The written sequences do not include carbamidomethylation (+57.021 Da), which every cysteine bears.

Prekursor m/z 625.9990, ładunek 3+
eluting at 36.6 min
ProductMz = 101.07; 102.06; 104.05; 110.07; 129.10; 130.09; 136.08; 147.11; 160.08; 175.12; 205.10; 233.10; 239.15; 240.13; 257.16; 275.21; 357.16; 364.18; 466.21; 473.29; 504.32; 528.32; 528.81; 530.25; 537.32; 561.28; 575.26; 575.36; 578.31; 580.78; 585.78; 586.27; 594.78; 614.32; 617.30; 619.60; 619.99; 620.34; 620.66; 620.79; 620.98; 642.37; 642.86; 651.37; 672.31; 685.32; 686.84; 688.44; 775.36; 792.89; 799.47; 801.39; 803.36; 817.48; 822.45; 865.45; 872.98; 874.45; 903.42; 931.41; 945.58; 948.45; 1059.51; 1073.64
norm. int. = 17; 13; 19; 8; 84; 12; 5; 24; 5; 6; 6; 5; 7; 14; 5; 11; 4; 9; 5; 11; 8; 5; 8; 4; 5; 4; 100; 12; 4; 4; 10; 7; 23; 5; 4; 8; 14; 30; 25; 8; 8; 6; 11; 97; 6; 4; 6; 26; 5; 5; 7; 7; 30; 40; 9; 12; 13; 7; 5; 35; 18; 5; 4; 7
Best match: MTARDPMQKELATQKK, probability 0.99
Elemental formula: C78H138N24O25S2; Matched intensity: 82%; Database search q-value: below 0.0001; Residues whose order the peaks leave open: A3-D5, T13-Q14
Matched peaks: [(101.07, "imm. Q"), (102.06, "imm. E"), (104.05, "imm. M"), (129.10, "y1-H2O"), (130.09, "y1-NH3"), (147.11, "y1"), (205.10, "a2"), (233.10, "b2"), (257.16, "internal QK"), (275.21, "y2"), (357.16, "internal PMQ"), (466.21, "b8++"), (473.29, "y8++"), (504.32, "y4"), (528.32, "y9-H2O++"), (528.81, "y9-NH3++"), (530.25, "b9++"), (537.32, "y9++"), (575.26, "b5"), (575.36, "y5"), (585.78, "b10-H2O++"), (586.27, "b10-NH3++"), (594.78, "b10++"), (619.99, "precursor-H2O+++"), (642.37, "y11-H2O++"), (642.86, "y11-NH3++"), (651.37, "y11++"), (672.31, "b6"), (686.84, "b12++"), (688.44, "y6"), (775.36, "a7"), (792.89, "b14-NH3++"), (799.47, "y7-H2O"), (801.39, "b14++"), (803.36, "b7"), (817.48, "y7"), (822.45, "y14++"), (865.45, "b15++"), (872.98, "y15++"), (903.42, "a8"), (931.41, "b8"), (945.58, "y8"), (1059.51, "b9"), (1073.64, "y9")]

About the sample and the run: Conditions of this sample: material: tempeh; extract: SDS lysate, S-Trap tryptic peptides. The proteins underwent trypsin digestion. MS instrument: Orbitrap Exploris 480 | fragmentation: HCD.